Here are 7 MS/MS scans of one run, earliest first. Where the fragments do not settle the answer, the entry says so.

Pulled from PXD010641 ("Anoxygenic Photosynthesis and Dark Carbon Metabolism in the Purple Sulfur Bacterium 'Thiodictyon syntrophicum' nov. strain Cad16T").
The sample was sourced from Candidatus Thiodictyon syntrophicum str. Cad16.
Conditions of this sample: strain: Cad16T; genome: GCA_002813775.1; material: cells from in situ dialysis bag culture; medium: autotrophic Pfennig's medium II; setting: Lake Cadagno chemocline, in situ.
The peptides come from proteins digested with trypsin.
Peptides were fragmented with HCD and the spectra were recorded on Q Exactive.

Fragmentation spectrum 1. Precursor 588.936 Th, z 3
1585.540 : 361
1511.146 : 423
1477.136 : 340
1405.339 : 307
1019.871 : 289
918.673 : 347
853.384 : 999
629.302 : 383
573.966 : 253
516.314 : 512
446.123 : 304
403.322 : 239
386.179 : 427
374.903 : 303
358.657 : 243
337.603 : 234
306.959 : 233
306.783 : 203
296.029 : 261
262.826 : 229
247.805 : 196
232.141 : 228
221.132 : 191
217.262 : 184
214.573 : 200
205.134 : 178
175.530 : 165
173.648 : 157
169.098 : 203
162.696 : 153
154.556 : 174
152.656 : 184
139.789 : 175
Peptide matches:
1. RGDGPPTGDPADGPQDGR, probability 0.60
Assigned peaks:
  232.141 y2 +GR
  629.302 y6
  386.179 b4
  853.384 b9

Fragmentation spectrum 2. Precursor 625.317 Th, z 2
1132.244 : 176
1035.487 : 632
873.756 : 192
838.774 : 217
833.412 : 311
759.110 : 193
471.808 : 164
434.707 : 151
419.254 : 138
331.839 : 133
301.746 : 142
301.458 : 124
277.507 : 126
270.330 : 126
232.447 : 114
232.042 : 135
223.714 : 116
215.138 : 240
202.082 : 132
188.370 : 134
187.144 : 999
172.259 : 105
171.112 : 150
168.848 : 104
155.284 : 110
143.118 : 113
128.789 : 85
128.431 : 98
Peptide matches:
1. TIAMGSTDGLQR, probability 0.60
Assigned peaks:
  833.412 y8
  1035.487 y10 +AM
  215.138 b2 +TI
  187.144 a2

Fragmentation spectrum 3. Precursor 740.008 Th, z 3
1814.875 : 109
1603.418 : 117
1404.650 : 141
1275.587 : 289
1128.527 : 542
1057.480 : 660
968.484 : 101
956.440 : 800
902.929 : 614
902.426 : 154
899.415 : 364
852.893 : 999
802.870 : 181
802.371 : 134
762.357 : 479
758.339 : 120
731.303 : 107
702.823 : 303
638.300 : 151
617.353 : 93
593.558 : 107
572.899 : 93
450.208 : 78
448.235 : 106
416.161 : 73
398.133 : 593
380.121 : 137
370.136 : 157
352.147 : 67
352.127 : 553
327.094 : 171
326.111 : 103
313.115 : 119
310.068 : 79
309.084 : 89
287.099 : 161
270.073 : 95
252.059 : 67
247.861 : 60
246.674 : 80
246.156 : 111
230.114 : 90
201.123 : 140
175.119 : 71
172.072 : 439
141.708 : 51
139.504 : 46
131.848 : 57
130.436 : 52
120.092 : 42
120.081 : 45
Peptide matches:
1. NGDGAVTAQEFATGHGEQMAAR, probability 0.90
Assigned peaks:
  175.119 y1 +R
  246.156 y2 +A
  448.235 y4 +MA
  762.357 y7 +GEQ
  899.415 y8 +H
  450.208 y8++
  956.440 y9 +G
  1057.480 y10 +T
  1128.527 y11 +A
  1275.587 y12 +F
  638.300 y12++
  702.823 y13++ +E
  802.371 y15++ +AQ
  852.893 y16++ +T
  902.426 y17++ +V
  172.072 b2 +NG
  287.099 b3 +D
  758.339 y14-NH3++
  270.073 b3-NH3
  326.111 b4-H2O
  327.094 b4-NH3
  398.133 b5-NH3
  201.123 internal VT
  230.114 internal ATG
  120.081 immonium F
  802.870 y15++ isotope

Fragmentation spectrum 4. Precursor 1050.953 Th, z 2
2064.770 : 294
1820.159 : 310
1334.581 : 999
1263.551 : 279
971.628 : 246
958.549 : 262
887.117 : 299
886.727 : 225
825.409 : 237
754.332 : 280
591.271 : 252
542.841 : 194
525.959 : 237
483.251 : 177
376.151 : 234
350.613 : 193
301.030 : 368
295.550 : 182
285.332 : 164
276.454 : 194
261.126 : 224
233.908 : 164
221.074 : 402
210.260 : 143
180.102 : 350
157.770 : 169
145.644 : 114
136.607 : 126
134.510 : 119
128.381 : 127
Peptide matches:
1. IM(ox)DEYVAGTSTYYNTNDK, probability 0.90
Assigned peaks:
  591.271 y5
  754.332 y6 +Y
  1263.551 y11
  1334.581 y12 +A
  261.126 b2 +IM(ox)
  376.151 b3 +D

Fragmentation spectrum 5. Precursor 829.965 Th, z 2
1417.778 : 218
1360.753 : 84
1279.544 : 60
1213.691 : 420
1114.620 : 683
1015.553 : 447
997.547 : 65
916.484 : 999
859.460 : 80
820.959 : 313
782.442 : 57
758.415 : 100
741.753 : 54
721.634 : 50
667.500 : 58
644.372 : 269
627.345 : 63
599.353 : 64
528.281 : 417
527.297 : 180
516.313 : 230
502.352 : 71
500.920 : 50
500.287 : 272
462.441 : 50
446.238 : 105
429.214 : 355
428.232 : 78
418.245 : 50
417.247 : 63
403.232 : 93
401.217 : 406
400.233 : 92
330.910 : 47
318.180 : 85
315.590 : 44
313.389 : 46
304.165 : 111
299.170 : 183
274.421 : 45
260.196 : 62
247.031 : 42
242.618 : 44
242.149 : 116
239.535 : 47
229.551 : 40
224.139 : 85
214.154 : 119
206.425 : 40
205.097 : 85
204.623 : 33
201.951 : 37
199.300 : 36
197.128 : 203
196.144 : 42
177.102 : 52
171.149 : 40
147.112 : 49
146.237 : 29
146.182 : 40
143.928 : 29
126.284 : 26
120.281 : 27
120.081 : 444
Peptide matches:
1. QLGFVVVGTNGAGAQIK, probability 0.99
Assigned peaks:
  147.112 y1 +K
  260.196 y2 +I
  516.313 y5 +GAQ
  758.415 y8 +NGA
  859.460 y9 +T
  916.484 y10 +G
  1114.620 y12 +VV
  1213.691 y13 +V
  1360.753 y14 +F
  1417.778 y15 +G
  242.149 b2 +QL
  299.170 b3 +G
  446.238 b4 +F
  644.372 b6 +VV
  1015.553 b10
  224.139 b2-H2O
  428.232 b4-H2O
  429.214 b4-NH3
  527.297 b5-H2O
  528.281 b5-NH3
  627.345 b6-NH3
  997.547 b10-H2O
  214.154 a2
  418.245 a4
  820.959 prec-H2O++
  177.102 internal GF-CO
  205.097 internal GF
  304.165 internal GFV
  318.180 internal LGF
  403.232 internal GFVV
  417.247 internal LGFV
  120.081 immonium F

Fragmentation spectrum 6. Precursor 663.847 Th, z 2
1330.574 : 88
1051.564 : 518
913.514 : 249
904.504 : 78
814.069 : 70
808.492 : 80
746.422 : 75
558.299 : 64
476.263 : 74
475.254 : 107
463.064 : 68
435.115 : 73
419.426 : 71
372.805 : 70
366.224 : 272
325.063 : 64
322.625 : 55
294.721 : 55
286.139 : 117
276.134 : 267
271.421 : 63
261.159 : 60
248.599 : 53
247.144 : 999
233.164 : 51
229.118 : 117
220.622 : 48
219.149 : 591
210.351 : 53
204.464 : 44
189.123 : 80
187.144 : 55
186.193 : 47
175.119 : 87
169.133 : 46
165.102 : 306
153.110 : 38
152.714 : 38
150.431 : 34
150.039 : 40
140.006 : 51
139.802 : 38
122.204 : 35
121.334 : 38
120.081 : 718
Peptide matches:
1. FQFGTMIEVVR, probability 0.90
Assigned peaks:
  175.119 y1 +R
  746.422 y6
  904.504 y8 +GT
  1051.564 y9 +F
  276.134 b2 +FQ
  120.081 immonium F

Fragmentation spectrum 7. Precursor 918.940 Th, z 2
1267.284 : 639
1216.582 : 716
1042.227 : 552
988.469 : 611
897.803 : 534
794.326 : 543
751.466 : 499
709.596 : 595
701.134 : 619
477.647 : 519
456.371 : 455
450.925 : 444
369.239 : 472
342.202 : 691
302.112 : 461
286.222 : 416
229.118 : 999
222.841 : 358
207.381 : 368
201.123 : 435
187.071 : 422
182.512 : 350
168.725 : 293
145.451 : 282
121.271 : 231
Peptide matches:
1. DLLVM(ox)REDDIM(ox)GIVEG, probability 0.90
Assigned peaks:
  229.118 b2 +DL
  342.202 b3 +L
  988.469 b8
  1216.582 b10 +DI
  187.071 y2-H2O
  201.123 a2